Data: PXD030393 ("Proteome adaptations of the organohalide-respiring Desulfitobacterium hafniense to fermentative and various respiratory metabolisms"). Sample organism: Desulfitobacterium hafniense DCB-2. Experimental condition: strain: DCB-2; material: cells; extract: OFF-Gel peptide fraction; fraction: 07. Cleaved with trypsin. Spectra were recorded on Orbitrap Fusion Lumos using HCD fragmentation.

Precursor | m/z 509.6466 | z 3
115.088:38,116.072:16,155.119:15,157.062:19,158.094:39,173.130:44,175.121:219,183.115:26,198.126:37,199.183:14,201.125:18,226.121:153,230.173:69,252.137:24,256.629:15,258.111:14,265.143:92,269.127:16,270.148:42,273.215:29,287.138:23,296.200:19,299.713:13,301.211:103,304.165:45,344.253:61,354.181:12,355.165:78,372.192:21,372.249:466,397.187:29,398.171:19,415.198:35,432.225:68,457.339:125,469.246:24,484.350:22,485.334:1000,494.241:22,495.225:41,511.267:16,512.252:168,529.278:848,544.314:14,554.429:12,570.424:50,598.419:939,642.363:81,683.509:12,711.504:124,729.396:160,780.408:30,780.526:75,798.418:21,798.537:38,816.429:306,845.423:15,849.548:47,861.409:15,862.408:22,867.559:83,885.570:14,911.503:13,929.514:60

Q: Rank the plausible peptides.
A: (tmt)-AAILLSSLPQER
Confidence: 99%

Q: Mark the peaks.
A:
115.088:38 unassigned,116.072:16 unassigned,155.119:15 unassigned,157.062:19 unassigned,158.094:39 y1-NH3,173.130:44 internal LS-CO,175.121:219 y1,183.115:26 internal LS-H2O,198.126:37 internal PQ-CO,199.183:14 unassigned,201.125:18 internal LS,226.121:153 internal PQ,230.173:69 intact tag,252.137:24 unassigned,256.629:15 y4-NH3 2+,258.111:14 internal QE,265.143:92 y4 2+,269.127:16 unassigned,270.148:42 unassigned,273.215:29 a1,287.138:23 y2-NH3,296.200:19 unassigned,299.713:13 unassigned,301.211:103 b1,304.165:45 y2,344.253:61 a2,354.181:12 unassigned,355.165:78 internal PQE,372.192:21 unassigned,372.249:466 b2,397.187:29 unassigned,398.171:19 unassigned,415.198:35 y3-NH3,432.225:68 y3,457.339:125 a3,469.246:24 unassigned,484.350:22 unassigned,485.334:1000 b3,494.241:22 unassigned,495.225:41 unassigned,511.267:16 y4-H2O,512.252:168 y4-NH3,529.278:848 y4,544.314:14 unassigned,554.429:12 unassigned,570.424:50 a4,598.419:939 b4,642.363:81 y5,683.509:12 a5,711.504:124 b5,729.396:160 y6,780.408:30 unassigned,780.526:75 b6-H2O,798.418:21 y7-H2O,798.537:38 b6,816.429:306 y7,845.423:15 unassigned,849.548:47 unassigned,861.409:15 unassigned,862.408:22 unassigned,867.559:83 b7-H2O,885.570:14 b7,911.503:13 y8-H2O,929.514:60 y8